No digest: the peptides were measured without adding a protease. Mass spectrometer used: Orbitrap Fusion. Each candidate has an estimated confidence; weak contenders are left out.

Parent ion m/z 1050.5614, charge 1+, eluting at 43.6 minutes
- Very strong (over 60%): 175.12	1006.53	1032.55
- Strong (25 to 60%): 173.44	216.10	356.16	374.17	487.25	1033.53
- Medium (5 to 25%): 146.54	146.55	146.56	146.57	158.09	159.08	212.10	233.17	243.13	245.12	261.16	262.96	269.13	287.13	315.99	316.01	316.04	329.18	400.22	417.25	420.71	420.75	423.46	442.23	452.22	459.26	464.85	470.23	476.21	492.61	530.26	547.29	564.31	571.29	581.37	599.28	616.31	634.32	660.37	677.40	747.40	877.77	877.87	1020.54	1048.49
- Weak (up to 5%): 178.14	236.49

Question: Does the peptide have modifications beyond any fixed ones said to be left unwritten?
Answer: No reportable modification.

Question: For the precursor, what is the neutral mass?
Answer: Subtract 1.00728 from the m/z and multiply the result by 1: 1049.554 Da.

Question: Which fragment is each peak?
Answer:
175.12: y1 +R
417.25: y3 +LE
564.31: y4 +F
677.40: y5 +I
159.08: b2 +GT
374.17: b4 +SQ
487.25: b5 +I
634.32: b6 +F
747.40: b7 +L
547.29: y4-NH3
660.37: y5-NH3
356.16: b4-H2O
470.23: b5-NH3
616.31: b6-H2O
459.26: a5
1032.55: parent-H2O
1033.53: parent-NH3
216.10: int SQ
233.17: int IF-CO
243.13: int LE
261.16: int IF
329.18: int SQI

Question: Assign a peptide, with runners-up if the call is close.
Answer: GTSQIFLER - high

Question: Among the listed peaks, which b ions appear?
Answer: b2, b4, b5, b6 and b7.

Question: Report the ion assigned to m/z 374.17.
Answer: The signal at m/z 374.17 corresponds to b4, namely the first 4 residues (GTSQ), charge 1+.

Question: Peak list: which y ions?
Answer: y1, y3, y4 and y5.

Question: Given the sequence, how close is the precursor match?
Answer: The theoretical m/z is 1050.5578, which gives an error of +3.4 ppm.